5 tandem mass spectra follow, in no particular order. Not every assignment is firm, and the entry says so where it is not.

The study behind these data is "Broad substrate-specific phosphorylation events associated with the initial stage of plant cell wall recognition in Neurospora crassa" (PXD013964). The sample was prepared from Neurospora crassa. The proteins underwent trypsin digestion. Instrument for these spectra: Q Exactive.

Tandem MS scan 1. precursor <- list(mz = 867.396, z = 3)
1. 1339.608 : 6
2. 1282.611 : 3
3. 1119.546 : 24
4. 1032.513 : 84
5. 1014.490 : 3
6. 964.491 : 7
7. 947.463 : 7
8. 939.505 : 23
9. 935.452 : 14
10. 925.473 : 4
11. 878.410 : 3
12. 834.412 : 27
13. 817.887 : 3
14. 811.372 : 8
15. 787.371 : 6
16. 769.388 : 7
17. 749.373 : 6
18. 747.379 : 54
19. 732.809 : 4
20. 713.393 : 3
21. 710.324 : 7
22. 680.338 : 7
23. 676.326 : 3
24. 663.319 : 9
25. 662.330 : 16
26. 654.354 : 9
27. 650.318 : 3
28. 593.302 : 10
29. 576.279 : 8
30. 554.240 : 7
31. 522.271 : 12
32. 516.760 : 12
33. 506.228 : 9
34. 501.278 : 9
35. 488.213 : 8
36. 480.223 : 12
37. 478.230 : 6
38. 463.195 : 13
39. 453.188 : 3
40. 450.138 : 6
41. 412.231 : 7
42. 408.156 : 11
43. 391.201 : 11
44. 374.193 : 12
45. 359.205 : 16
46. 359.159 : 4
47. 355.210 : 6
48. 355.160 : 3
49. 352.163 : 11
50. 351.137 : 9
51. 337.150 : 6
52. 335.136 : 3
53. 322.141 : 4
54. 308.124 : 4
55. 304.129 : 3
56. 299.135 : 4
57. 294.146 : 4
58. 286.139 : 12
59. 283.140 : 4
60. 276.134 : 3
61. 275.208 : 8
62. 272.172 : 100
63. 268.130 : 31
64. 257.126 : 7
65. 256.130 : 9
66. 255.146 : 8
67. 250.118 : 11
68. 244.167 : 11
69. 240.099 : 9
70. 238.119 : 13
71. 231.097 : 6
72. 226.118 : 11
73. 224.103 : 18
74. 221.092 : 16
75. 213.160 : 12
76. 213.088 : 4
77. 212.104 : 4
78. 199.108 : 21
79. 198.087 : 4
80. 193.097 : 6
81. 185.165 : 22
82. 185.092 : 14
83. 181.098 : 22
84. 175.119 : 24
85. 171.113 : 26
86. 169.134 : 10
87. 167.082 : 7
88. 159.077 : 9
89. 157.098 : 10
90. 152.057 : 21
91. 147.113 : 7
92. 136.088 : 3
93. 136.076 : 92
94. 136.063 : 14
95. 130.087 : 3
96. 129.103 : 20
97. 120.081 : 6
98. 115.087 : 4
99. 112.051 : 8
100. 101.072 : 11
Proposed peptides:
#1 S(ph)PGQQLSPTSPTGYSPTSPQYSPR (confidence 0.95)
Matched intensity: 64%
Bonds covered: 11 of 23
Species: Neurospora crassa
Assigned peaks: imm. Q = 101.072, imm. Y = 136.076, int(SP-CO) = 157.098, int(TG) = 159.077, b2-H3PO4+ = 167.082, int(PT-CO) = 171.113, y1+ = 175.119, int(PT-H2O) = 181.098, int(SP) = 185.092, int(GY-CO) = 193.097, int(PT) = 199.108, int(GY) = 221.092, b3-H3PO4+ = 224.103, int(PQ) = 226.118, int(PTG-H2O) = 238.119, y2-NH3+ = 255.146, int(PTG) = 256.130, int(QQ) = 257.126, int(SPT-H2O) = 268.130, y2+ = 272.172, int(PGQ) = 283.140, int(SPT) = 286.139, int(TGY-H2O) = 304.129, int(GYS) = 308.124, int(TGY) = 322.141, b4-H3PO4+ = 352.163, y3+ = 359.205, y6++ = 374.193, b4+ = 450.138, b5-H3PO4+ = 480.223, int(PTGYS) = 506.228, y9++ = 516.760, y4+ = 522.271, b6-H3PO4+ = 593.302, b7-H3PO4+ = 680.338, y6+ = 747.379, y7+ = 834.412, y8+ = 935.452, y9-H2O+ = 1014.490, y9+ = 1032.513, y10+ = 1119.546, y11+ = 1282.611

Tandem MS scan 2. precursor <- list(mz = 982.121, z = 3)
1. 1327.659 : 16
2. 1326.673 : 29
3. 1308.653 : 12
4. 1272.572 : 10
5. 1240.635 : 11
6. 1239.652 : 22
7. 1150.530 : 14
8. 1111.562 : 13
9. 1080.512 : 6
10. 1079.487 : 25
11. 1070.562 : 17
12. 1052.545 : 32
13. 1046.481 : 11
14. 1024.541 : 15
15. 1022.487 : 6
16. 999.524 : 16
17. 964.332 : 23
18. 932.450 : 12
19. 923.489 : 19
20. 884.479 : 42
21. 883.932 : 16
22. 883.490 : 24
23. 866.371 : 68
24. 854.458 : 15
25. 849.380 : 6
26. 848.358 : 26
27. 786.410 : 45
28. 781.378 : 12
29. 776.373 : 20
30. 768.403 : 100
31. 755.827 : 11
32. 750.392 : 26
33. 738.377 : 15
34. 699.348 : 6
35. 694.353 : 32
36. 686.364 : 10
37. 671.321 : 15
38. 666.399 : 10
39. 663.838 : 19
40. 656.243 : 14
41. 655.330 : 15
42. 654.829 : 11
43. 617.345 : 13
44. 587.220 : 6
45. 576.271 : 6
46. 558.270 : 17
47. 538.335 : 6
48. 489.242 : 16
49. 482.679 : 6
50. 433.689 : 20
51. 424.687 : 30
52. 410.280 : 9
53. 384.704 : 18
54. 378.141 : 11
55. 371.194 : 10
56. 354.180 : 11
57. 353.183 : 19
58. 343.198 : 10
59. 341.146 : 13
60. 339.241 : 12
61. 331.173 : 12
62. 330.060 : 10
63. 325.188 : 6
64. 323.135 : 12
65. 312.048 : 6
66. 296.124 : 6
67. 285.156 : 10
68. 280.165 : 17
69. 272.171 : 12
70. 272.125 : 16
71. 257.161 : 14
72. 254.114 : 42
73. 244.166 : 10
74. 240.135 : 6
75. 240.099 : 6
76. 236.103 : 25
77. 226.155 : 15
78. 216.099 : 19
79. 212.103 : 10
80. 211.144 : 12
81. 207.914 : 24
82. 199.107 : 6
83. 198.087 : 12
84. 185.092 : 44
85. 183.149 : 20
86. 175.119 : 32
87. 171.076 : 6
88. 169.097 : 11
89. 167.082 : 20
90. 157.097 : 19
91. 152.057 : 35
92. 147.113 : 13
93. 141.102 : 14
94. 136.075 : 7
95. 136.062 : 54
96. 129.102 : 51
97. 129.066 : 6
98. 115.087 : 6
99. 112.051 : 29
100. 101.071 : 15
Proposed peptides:
#1 KPLAQQQETSQSPSSVAGGVPLS(ph)GTSS(ph)R (confidence 0.30)
#2 KPLAQQQETSQSPSSVAGGVPLS(ph)GTS(ph)SR (confidence 0.25)
#3 KPLAQQQETSQSPSS(ph)VAGGVPLSGTSS(ph)R (confidence 0.15)
#4 KPLAQQQETSQSPSS(ph)VAGGVPLSGTS(ph)SR (confidence 0.15)
Species: Neurospora crassa
Assigned peaks (first sequence): imm. Q = 101.071, y1+ = 175.119, b2+ = 226.155, int(SPS-H2O) = 254.114, int(SPS) = 272.125, int(VAGG) = 285.156, b6-NH3++ = 325.188, y3-H3PO4+ = 331.173, b3+ = 339.241, int(PSSV) = 371.194, int(PLS(ph)) = 378.141, b4+ = 410.280, y8-H3PO4++ = 433.689, y8++ = 482.679, y5-H3PO4+ = 489.242, b5+ = 538.335, y5+ = 587.220, b12-H2O++ = 654.829, b12-NH3++ = 655.330, y6-H3PO4+ = 656.243, b12++ = 663.838, b6+ = 666.399, y8-H3PO4+ = 866.371, b8+ = 923.489, b19-H2O++ = 932.450, y10-H3PO4+ = 1022.487, b9+ = 1024.541, y11-H3PO4+ = 1079.487, b10+ = 1111.562, y12-H3PO4+ = 1150.530, b11+ = 1239.652, b12-H2O+ = 1308.653, b12+ = 1326.673

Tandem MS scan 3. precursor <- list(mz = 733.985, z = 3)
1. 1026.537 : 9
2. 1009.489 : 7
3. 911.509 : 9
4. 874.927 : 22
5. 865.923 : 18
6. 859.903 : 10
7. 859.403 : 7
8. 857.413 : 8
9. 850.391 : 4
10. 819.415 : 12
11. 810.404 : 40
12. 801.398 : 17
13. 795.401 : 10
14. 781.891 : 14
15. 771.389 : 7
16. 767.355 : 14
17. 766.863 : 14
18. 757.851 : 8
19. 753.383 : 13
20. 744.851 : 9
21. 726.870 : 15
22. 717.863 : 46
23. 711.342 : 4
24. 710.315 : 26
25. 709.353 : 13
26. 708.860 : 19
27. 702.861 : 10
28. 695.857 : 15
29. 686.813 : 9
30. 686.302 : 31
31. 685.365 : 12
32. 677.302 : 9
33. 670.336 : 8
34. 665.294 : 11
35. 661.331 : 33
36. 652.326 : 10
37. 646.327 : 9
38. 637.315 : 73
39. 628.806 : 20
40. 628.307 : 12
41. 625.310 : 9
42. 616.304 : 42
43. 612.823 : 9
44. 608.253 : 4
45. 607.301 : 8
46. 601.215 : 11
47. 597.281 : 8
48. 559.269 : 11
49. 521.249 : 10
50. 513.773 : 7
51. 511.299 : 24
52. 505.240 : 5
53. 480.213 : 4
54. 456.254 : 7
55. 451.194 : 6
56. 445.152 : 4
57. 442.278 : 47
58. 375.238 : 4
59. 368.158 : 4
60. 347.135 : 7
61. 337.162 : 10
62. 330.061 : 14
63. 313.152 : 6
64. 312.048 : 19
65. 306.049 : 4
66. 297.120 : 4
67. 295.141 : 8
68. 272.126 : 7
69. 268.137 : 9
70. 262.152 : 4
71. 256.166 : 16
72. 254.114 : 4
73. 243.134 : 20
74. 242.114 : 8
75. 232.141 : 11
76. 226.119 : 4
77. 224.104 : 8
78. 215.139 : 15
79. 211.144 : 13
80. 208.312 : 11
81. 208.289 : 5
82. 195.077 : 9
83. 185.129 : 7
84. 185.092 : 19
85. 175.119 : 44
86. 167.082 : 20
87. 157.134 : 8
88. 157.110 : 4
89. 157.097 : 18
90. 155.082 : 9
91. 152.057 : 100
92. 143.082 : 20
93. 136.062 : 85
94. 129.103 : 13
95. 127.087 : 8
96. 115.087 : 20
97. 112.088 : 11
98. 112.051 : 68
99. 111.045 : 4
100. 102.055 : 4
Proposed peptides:
#1 AGPSSSGAPS(ph)PTNGGSAKS(ph)PLGR (confidence 0.55)
#2 AGPSSSGAPSPT(ph)NGGSAKS(ph)PLGR (confidence 0.15)
#3 AGPSS(ph)SGAPSPTNGGSAKS(ph)PLGR (confidence 0.05)
#4 AGPSSS(ph)GAPSPTNGGSAKS(ph)PLGR (confidence 0.05)
Species: Neurospora crassa
Assigned peaks (first sequence): imm. R-NH3 = 112.088, y1-H2O+ = 157.110, y1+ = 175.119, b3+ = 226.119, y2+ = 232.141, b4-H2O+ = 295.141, b4+ = 313.152, y4+ = 442.278, y10-H3PO4++ = 456.254, y10++ = 505.240, y5-H3PO4+ = 511.299, y10-H3PO4+ = 911.509, y10+ = 1009.489

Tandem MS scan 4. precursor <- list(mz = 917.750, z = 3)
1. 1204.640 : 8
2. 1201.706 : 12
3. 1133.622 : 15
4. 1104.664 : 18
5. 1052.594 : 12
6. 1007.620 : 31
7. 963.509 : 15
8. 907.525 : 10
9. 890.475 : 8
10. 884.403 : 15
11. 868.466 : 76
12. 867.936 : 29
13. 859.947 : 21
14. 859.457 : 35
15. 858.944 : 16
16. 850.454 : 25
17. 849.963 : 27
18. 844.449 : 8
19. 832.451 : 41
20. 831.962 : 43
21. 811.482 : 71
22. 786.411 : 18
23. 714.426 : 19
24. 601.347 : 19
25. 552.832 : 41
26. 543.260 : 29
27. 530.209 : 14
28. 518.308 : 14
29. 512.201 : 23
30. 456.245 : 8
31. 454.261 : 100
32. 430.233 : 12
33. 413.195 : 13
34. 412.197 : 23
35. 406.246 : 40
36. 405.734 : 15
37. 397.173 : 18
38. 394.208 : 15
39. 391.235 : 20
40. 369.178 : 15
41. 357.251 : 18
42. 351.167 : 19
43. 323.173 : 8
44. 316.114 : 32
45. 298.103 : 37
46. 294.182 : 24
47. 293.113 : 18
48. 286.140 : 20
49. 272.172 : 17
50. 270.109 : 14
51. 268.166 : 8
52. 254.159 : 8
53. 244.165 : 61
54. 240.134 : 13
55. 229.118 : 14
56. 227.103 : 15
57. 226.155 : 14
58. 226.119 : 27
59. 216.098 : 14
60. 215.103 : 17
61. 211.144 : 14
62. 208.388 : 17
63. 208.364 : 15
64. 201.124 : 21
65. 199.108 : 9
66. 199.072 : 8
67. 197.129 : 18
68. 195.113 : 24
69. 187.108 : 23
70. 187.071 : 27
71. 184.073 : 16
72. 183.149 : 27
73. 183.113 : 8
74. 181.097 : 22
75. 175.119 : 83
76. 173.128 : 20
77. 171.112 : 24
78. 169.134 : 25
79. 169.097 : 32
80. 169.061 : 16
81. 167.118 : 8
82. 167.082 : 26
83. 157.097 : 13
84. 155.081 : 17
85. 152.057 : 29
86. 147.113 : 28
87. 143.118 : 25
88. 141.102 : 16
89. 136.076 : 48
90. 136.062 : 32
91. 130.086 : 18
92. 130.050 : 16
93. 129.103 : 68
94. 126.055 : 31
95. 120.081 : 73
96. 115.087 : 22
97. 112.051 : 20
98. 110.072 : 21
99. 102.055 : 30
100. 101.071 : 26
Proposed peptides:
#1 GSIMTAPC(cam)TPS(ph)GET(ph)PPPVPPVPVFR (confidence 0.25)
#2 GSIMT(ph)APC(cam)T(ph)PSGETPPPVPPVPVFR (confidence 0.15)
#3 GSIMT(ph)APC(cam)TPSGET(ph)PPPVPPVPVFR (confidence 0.15)
#4 GSIMTAPC(cam)T(ph)PSGET(ph)PPPVPPVPVFR (confidence 0.10)
Assigned peaks (first sequence): imm. E = 102.055, imm. F = 120.081, y1+ = 175.119, b3-H2O+ = 240.134, int(PPV) = 294.182, int(PPPV) = 391.235, y7++ = 406.246, y4+ = 518.308, b6-H2O+ = 543.260, y10++ = 552.832, y11++ = 601.347, y6+ = 714.426, y7+ = 811.482, y16-H3PO4++ = 867.936, y9+ = 1007.620, y10+ = 1104.664, y11+ = 1201.706

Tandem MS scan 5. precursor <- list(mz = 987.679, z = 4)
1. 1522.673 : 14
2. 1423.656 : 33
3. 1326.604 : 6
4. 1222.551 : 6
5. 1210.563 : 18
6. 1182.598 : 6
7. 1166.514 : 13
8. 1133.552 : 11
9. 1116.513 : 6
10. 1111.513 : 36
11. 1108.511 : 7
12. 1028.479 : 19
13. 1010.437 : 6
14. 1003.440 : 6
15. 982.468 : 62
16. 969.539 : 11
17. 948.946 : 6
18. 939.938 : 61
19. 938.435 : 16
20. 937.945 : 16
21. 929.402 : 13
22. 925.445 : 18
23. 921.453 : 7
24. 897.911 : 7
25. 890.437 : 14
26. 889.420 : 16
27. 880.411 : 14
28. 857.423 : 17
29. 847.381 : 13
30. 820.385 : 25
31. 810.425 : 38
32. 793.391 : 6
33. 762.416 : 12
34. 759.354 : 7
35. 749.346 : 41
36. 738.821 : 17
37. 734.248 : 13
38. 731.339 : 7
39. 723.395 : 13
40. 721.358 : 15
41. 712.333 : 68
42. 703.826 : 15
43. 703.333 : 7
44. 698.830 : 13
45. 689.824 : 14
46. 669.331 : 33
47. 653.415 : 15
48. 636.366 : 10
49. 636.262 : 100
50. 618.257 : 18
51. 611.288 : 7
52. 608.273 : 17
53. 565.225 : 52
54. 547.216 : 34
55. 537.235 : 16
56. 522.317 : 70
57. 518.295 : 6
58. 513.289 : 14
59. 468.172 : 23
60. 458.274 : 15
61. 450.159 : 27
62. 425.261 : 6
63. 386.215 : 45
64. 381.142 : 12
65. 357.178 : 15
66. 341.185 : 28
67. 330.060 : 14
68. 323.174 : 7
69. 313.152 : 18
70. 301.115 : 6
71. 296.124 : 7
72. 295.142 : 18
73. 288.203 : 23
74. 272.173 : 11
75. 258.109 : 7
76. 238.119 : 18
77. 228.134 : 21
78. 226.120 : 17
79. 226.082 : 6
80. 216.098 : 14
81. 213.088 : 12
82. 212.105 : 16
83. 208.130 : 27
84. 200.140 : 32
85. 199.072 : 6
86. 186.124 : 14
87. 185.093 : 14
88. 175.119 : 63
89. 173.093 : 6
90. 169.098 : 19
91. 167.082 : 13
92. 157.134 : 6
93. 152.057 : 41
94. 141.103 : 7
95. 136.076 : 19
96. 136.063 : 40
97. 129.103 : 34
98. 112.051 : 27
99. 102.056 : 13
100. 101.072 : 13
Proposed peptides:
#1 (pyro)-QGTES(ph)PALATSSTPDKPAS(ph)LAAGNEPSQEGDSSNPHIR (confidence 0.25)
#2 (pyro)-QGTES(ph)PALATSST(ph)PDKPASLAAGNEPSQEGDSSNPHIR (confidence 0.20)
#3 (pyro)-QGTES(ph)PALATS(ph)STPDKPASLAAGNEPSQEGDSSNPHIR (confidence 0.10)
#4 (pyro)-QGTES(ph)PALATSS(ph)TPDKPASLAAGNEPSQEGDSSNPHIR (confidence 0.10)
Assigned peaks (first sequence): imm. Q = 101.072, imm. E = 102.056, y1+ = 175.119, y2+ = 288.203, int(PSQ-H2O) = 295.142, int(GNE) = 301.115, int(PSQ) = 313.152, int(PDK) = 341.185, b4-H2O+ = 381.142, y3+ = 425.261, b5-H3PO4+ = 468.172, y4+ = 522.317, b6-H3PO4+ = 565.225, y11-H2O++ = 611.288, b7-H3PO4+ = 636.262, y5+ = 636.366, y13-H2O++ = 703.333, y13-NH3++ = 703.826, y13++ = 712.333, y6+ = 723.395, b7+ = 734.248, b8-H3PO4+ = 749.346, y7-NH3+ = 793.391, y7+ = 810.425, b9-H3PO4+ = 820.385, y17++ = 897.911, y8+ = 925.445, y9+ = 982.468, b21-H3PO4++ = 1028.479, y22-H3PO4++ = 1108.511, y10+ = 1111.513, y11-NH3+ = 1222.551, y12+ = 1326.604, y13+ = 1423.656